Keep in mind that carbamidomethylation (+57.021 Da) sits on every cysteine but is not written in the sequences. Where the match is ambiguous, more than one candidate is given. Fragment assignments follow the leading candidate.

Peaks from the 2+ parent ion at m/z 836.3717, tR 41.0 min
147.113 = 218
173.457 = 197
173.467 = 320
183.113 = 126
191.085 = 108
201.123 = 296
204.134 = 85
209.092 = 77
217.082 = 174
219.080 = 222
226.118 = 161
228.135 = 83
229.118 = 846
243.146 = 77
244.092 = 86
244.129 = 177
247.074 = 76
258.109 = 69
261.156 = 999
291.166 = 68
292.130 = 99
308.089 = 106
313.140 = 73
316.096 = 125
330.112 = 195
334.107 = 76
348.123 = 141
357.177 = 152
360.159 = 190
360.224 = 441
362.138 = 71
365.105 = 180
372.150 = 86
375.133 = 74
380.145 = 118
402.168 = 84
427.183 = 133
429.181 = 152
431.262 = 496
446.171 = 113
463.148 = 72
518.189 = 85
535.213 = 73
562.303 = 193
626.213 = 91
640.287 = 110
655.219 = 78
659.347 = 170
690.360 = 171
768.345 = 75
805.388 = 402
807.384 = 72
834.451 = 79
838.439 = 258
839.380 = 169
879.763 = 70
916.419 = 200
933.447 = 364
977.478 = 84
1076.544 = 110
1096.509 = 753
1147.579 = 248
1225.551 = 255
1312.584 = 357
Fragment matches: 147.11 [y1+], 261.16 [y2+], 360.22 [y3+], 431.26 [y4+], 562.30 [y5+], 690.36 [y6+], 805.39 [y7+], 933.45 [y8+], 1096.51 [y9+], 1225.55 [y10+], 1312.58 [y11+], 229.12 [b2+], 360.16 [b3+], 243.15 [y2-H2O+], 244.13 [y2-NH3+], 916.42 [y8-NH3+], 429.18 [b4-H2O+], 201.12 [a2+], 191.09 [internal MS-CO], 217.08 [internal SE], 219.08 [internal MS], 244.09 [internal QD], 247.07 [internal DM], 292.13 [internal YQ], 316.10 [internal DMS-H2O], 330.11 [internal MSE-H2O], 334.11 [internal DMS], 348.12 [internal MSE], 372.15 [internal QDQ], 375.13 [internal DQM], 380.15 [internal SEY], 446.17 [internal DQMA], 463.15 [internal DMSE], 535.21 [internal YQDQ]
Best candidate: LDMSEYQDQMAVNK 0.99
Mods: none
Formula: C69H110N18O26S2
Calculated mass: 1670.7280 Da
Mass error: +0.5 ppm
Bonds covered: 12 of 13
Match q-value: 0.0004

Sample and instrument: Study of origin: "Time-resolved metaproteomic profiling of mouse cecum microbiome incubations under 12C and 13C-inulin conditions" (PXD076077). The digesting enzyme was trypsin. Mass spectrometer: Orbitrap Fusion. Fragmentation method: HCD.